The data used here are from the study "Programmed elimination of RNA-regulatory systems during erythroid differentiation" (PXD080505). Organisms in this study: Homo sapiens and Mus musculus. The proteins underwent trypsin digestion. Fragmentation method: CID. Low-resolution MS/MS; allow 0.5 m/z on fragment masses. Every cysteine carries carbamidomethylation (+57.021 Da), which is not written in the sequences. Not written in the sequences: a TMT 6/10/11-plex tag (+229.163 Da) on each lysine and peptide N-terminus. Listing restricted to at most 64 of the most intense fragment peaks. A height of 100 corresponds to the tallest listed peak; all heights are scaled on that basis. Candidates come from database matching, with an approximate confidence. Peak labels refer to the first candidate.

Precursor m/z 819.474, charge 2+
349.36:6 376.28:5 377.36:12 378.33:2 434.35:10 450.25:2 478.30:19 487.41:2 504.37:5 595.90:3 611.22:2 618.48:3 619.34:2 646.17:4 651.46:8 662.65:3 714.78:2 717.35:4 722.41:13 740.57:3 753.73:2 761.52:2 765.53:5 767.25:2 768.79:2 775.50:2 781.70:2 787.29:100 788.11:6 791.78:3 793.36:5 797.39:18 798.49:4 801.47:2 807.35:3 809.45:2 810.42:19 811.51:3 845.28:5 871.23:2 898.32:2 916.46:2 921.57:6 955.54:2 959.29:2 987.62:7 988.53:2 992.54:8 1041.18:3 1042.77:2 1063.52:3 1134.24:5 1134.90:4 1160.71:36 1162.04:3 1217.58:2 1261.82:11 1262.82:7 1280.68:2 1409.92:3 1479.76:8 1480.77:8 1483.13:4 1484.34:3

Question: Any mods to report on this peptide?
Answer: No, nothing to report.

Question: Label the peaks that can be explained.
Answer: {"y1": 376.28, "y2": 504.37, "y3": 651.46, "y4": 722.41, "y5": 793.36, "y6": 921.57, "y7": 992.54, "y8": 1063.52, "y9": 1160.71, "y10": 1261.82, "b1": 377.36, "b2": 478.30, "b5": 717.35, "b7": 916.46, "b8": 987.62, "y2-NH3": 487.41, "y5-H2O": 775.50, "a1": 349.36, "a4": 618.48, "precursor-H2O++": 810.42, "b1 isotope": 378.33, "b8 isotope": 988.53}

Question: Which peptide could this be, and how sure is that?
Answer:
1. FTPAAQAAFQK (99%)

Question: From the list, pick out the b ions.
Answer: b1, b2, b5, b7 and b8.